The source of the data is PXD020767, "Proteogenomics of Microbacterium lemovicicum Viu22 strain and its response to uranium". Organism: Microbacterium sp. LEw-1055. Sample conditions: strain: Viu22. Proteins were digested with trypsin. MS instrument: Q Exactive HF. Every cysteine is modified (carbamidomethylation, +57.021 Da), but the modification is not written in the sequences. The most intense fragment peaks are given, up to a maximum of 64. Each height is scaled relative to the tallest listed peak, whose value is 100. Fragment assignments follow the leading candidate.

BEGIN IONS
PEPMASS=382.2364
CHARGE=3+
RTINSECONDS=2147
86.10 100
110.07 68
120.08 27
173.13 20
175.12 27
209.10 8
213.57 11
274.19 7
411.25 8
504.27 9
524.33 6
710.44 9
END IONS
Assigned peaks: 86.10 Imm-L/I; 110.07 Imm-H; 175.12 y1; 209.10 int. HA; 274.19 y2; 411.25 y3; 524.33 y4; 710.44 y6
Proposed peptides:
* ILHASVLHVR (0.99)
Mods: none; Elemental formula: C52H89N17O12; Calculated mass: 1143.6877 Da; Mass error: -0.3 ppm; Matched intensity: 78%; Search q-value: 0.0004